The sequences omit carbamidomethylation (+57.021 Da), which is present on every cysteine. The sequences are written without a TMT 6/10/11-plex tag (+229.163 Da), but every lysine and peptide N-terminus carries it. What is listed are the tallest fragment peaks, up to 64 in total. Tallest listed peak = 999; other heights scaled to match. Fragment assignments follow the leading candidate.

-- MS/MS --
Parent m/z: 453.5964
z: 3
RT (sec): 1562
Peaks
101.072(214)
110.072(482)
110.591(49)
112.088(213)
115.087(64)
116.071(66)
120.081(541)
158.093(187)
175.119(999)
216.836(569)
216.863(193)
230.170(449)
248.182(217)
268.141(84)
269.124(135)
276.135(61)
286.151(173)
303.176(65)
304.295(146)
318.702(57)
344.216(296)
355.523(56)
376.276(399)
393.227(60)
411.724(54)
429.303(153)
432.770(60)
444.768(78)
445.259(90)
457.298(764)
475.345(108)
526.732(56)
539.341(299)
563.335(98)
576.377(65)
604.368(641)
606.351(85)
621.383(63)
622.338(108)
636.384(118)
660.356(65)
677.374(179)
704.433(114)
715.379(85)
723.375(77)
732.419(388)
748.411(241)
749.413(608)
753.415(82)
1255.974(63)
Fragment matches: y1 +K = 376.276; y2 +Y = 539.341; y3 +P = 636.384; y3++ = 318.702; b1 +Y = 393.227; b4 +TAG = 622.338; b5 +T = 723.375; whole tag = 230.170
Peptide candidates:
* YTAGTPYK [90%]
PTMs: only the fixed ones
Molecular formula: C58[13C]8H101N11[15N]2O17
Calculated monoisotopic mass: 1357.7647 Da
Cleavages seen: 5 of 7
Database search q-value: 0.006
Precursor neutral mass: 1357.767 Da
Order not shown by the fragments: T2-G4

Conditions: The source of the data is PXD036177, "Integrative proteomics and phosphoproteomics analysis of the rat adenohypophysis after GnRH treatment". organism=Rattus norvegicus. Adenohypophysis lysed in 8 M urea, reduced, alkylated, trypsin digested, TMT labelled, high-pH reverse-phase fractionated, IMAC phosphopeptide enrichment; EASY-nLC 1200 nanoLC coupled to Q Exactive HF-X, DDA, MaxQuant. Conditions of this sample: material: adenohypophysis; multiplexed conditions: negative control and GnRH (gonadorelin) treated. Protease for the digest: trypsin. Ions fragmented via HCD.